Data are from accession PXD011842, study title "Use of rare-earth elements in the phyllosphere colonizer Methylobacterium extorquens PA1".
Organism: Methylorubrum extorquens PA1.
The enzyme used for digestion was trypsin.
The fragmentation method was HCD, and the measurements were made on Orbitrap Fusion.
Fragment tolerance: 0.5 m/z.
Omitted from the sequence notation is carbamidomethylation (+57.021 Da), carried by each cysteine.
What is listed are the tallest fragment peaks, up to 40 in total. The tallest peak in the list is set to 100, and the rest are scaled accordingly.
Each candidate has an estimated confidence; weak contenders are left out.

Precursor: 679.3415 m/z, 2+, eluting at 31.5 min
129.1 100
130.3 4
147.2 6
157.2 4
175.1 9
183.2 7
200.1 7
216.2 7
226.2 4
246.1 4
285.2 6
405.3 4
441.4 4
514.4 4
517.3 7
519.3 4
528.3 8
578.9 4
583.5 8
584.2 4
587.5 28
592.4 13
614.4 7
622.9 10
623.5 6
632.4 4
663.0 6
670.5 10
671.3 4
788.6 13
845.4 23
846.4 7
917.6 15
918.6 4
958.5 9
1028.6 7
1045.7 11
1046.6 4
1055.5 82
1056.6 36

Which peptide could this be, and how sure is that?
SSKPIGSYTFDR - firm

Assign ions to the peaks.
1055.5: y(9); 1056.6: y(9) 13C; 845.4: y(7); 592.4: y(10)^2 or b(11)^2; 788.6: y(6); 670.5: parent-H2O^2; 175.1: b(2) or y(1); 958.5: y(8); 528.3: y(9)^2; 846.4: y(7) 13C; 285.2: b(3)-H2O; 147.2: a(2); 519.3: y(9)-H2O^2

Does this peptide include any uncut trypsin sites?
Zero missed sites.